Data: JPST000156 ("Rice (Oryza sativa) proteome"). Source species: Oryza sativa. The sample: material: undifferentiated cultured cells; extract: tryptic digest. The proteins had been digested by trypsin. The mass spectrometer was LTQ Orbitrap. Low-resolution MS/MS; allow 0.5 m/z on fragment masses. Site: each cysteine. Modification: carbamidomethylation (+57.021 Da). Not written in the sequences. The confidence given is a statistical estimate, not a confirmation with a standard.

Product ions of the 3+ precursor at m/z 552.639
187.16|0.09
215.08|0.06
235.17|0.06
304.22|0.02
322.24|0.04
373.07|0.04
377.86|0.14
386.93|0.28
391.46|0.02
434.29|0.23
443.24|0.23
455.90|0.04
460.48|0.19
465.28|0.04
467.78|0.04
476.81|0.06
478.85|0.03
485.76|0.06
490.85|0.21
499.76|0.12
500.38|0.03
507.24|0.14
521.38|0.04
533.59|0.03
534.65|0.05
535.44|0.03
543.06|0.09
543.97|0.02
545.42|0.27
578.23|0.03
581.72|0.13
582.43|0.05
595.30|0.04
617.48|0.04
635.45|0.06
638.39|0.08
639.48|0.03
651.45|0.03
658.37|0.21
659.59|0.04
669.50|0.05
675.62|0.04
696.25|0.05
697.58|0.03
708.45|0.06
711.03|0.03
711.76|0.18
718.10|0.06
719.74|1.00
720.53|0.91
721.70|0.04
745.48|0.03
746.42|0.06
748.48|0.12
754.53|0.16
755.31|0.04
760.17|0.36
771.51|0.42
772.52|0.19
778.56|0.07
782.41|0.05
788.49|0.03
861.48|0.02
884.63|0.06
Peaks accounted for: 545.42 [y4] | 658.37 [y5 +L] | 771.51 [y6 +I] | 884.63 [y7 +I] | 711.76 [y12^2] | 760.17 [y13^2 +P] | 507.24 [y13^3] | 235.17 [b2 +HP] | 635.45 [b6] | 386.93 [b7^2 +H] | 499.76 [b9^2 +II] | 377.86 [b7-H2O^2] | 490.85 [b9-H2O^2] | 434.29 [b8-H2O^2 or y7-NH3^2] | 443.24 [b8^2 or y7^2] | 754.53 [y6-NH3 or b7-H2O]
Best candidate: HPAISEHIILPCLR [0.99]
Elemental formula: C74H122N22O19S
Calculated mass: 1654.8977 Da
Explained intensity: 42%
Bonds covered: 7 of 13
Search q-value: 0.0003
Measured neutral mass: 1654.895 Da
Residues whose order the peaks leave open: A3-E6, P11-R14